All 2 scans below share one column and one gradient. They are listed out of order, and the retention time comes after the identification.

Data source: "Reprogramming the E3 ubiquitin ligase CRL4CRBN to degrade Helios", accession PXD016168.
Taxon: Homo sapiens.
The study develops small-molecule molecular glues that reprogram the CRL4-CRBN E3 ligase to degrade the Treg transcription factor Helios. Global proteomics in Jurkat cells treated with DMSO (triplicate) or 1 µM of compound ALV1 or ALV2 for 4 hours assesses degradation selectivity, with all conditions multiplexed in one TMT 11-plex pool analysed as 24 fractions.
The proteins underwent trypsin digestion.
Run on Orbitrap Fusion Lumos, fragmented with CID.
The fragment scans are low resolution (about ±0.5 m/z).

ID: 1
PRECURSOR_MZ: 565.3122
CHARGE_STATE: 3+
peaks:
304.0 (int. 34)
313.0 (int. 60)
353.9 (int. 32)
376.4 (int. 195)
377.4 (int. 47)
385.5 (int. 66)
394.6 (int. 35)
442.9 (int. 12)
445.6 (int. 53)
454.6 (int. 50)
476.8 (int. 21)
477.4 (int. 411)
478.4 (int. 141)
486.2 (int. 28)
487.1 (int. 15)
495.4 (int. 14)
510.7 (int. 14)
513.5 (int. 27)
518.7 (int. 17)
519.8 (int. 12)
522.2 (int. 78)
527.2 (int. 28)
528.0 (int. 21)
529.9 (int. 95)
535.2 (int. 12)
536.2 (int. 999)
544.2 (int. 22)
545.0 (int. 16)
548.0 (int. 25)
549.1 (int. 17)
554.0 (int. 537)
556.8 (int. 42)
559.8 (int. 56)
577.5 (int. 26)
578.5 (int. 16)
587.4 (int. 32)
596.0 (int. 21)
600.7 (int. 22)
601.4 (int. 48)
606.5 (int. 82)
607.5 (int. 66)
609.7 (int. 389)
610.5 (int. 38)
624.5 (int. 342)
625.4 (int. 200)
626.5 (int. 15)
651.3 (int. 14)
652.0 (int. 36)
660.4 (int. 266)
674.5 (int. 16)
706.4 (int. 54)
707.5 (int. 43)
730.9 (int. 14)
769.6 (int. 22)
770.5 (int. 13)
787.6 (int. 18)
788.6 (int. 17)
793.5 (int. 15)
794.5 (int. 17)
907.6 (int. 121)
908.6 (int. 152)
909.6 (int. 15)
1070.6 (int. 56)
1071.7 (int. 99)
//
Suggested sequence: [+229.1629]-SFLESNYFTK[+229.1629]
Certainty: confident
Also possible: -
Fragment assignments: 376.4 [y(1)] | 477.4 [y(2)] | 624.5 [y(3)] | 577.5 [b(3)] | 706.4 [b(4)] | 793.5 [b(5)] | 907.6 [b(6)] | 1070.6 [b(7)] | 536.2 [b(7)^2] | 609.7 [b(8)^2] | 606.5 [y(3)-H2O] | 769.6 [y(4)-H2O] | 377.4 [y(1) 13C] | 478.4 [y(2) 13C] | 770.5 [y(4)-H2O 13C]
Elution time: 154.0 minutes

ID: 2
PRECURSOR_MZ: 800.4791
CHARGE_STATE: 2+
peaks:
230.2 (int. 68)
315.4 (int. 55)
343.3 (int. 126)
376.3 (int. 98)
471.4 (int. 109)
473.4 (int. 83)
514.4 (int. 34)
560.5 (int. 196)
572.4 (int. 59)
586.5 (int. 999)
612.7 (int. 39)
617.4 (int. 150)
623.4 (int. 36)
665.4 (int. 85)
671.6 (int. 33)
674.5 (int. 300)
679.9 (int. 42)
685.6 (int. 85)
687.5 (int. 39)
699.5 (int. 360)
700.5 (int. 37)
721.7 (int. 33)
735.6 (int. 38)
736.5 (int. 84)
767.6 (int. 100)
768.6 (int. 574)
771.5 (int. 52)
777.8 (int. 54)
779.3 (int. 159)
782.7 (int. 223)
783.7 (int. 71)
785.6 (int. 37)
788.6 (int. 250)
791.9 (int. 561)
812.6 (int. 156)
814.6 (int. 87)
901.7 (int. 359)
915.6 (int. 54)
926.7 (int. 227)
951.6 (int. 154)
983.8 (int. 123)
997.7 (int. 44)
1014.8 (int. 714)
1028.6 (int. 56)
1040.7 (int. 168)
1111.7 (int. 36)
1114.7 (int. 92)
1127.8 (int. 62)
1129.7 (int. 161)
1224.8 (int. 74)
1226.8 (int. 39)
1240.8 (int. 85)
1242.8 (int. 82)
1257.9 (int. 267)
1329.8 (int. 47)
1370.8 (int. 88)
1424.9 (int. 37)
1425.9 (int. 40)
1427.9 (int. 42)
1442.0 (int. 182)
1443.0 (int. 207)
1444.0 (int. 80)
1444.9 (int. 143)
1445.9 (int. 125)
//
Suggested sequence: [+229.1629]-IQDILNGGPSK[+229.1629]
Certainty: confident
Also possible: -
Fragment assignments: 376.3 [y(1)] | 560.5 [y(3)] | 617.4 [y(4)] | 674.5 [y(5)] | 788.6 [y(6)] | 901.7 [y(7)] | 1014.8 [y(8)] | 1129.7 [y(9)] | 1257.9 [y(10)] | 343.3 [b(1)] | 471.4 [b(2)] | 586.5 [b(3)] | 699.5 [b(4)] | 812.6 [b(5)] | 926.7 [b(6)] | 983.8 [b(7)] | 1040.7 [b(8)] | 1224.8 [b(10)] | 771.5 [y(6)-NH3] | 997.7 [y(8)-NH3] | 1111.7 [y(9)-H2O] | 1240.8 [y(10)-NH3] | 315.4 [a(1)] | 671.6 [a(4)] | 791.9 [p-H2O^2] | 700.5 [b(4) 13C]
Elution time: 125.8 minutes